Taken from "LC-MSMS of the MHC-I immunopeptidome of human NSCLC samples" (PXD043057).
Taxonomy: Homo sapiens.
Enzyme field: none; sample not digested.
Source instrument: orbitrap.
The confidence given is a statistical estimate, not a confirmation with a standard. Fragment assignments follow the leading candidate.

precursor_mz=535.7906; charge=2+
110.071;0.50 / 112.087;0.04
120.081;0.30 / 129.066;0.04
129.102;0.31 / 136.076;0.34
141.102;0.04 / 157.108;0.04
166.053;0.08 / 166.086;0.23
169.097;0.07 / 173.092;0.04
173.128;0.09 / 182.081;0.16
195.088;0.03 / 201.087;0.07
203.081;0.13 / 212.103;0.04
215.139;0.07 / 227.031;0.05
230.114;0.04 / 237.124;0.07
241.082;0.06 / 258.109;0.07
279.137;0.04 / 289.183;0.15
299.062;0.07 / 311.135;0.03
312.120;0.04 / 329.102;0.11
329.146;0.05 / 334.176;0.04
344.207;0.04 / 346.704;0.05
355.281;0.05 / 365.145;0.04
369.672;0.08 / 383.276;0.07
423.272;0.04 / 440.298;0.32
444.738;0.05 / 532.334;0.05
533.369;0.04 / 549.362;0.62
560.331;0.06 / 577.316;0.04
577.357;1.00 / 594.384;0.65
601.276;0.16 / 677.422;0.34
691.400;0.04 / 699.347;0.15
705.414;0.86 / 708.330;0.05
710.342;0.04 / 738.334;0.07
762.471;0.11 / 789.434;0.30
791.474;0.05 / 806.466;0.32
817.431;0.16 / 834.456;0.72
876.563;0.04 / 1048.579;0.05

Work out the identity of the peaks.
166.086 y1+ +F, 237.124 y2+ +A, 383.276 b3+ +RLI, 440.298 b4+ +G, 577.357 b5+ +H, 289.183 b5++, 705.414 b6+ +Q, 834.456 b7+ +E, 423.272 b4-NH3+, 560.331 b5-NH3+, 344.207 b6-H2O++, 817.431 b7-NH3+, 444.738 b8-NH3++, 355.281 a3+, 549.362 a5+, 677.422 a6+, 806.466 a7+, 173.092 EA-CO internal, 195.088 GH internal, 201.087 EA internal, 230.114 QE-CO internal, 258.109 QE internal, 311.135 QEA-H2O internal, 329.146 QEA internal, 110.071 immonium H, 112.087 immonium R-NH3, 120.081 immonium F

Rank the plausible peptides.
RLIGHQEAF
How sure: 99%